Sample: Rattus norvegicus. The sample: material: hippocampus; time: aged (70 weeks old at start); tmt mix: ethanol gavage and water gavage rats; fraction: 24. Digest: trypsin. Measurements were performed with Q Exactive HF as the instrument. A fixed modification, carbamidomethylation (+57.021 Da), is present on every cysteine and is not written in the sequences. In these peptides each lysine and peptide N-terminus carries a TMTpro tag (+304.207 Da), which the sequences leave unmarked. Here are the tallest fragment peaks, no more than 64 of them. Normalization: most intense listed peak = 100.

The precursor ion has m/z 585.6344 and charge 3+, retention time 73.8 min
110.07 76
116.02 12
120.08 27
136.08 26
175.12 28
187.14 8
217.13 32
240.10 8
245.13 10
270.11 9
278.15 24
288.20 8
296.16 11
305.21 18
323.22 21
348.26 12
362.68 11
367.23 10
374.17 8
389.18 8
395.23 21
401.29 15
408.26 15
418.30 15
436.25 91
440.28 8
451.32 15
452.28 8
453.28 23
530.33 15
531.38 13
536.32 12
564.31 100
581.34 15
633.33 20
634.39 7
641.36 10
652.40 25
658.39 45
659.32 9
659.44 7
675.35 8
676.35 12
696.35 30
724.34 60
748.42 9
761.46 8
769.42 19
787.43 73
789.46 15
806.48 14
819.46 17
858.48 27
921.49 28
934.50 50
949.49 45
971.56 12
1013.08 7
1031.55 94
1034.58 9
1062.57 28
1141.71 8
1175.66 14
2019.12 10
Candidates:
1) MQCPFEQELLR (99%)
Modifications: only the fixed ones
Chemical formula: C70[13C]7H124N18[15N]2O22S2
Calculated mass: 1753.8816 Da
Mass error: -0.1 ppm
Bond coverage: 10 of 10
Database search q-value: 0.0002
Order not fixed by the main ion series: none
Labelled peaks: {"175.12": "y1", "288.20": "y2", "401.29": "y3", "530.33": "y4", "658.39": "y5", "787.43": "y6", "934.50": "y7", "1031.55": "y8", "436.25": "b1", "564.31": "b2", "724.34": "b3", "641.36": "y5-NH3", "769.42": "y6-H2O", "408.26": "a1", "536.32": "a2", "696.35": "a3", "217.13": "int. PF-CO", "245.13": "int. PF", "374.17": "int. PFE", "120.08": "immonium F", "305.21": "intact tag"}